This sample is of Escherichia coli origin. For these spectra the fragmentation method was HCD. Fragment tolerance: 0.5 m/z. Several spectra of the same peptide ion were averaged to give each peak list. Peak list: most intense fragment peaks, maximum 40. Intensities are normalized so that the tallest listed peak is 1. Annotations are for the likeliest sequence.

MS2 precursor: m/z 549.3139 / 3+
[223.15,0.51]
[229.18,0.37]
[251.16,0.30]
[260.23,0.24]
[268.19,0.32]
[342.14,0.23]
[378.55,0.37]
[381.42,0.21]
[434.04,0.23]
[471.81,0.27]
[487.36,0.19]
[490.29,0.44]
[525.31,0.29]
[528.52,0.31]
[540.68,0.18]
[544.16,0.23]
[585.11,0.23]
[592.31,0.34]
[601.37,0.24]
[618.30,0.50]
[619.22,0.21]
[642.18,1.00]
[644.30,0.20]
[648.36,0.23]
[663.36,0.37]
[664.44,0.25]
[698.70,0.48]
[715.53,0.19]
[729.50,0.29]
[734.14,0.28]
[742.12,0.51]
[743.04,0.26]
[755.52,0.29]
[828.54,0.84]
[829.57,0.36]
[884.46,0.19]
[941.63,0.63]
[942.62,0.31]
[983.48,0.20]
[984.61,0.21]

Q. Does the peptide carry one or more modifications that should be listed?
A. No, none.

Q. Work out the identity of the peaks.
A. a2 = 223.15 | b2 = 251.16 | y2 = 260.23 | y10++ = 585.11 | b5 = 592.31 | y11++ = 642.18 | y12++ = 698.70 | y6 = 729.50 | y13++ = 742.12 | y7 = 828.54 | y7 M+1 = 829.57 | y8 = 941.63 | y8 M+1 = 942.62

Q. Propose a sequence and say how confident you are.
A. YSINNIIVSRPEIK
Estimated confidence: almost certain

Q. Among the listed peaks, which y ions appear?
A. y2, y6, y7, y8, y10, y11, y12 and y13.

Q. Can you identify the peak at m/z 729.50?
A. For m/z 729.50, the assignment is y6: the last 6 residues (SRPEIK), charge 1+.

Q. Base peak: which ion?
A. m/z 642.18 is identified as y11++, representing the last 11 residues (NNIIVSRPEIK), charge 2+.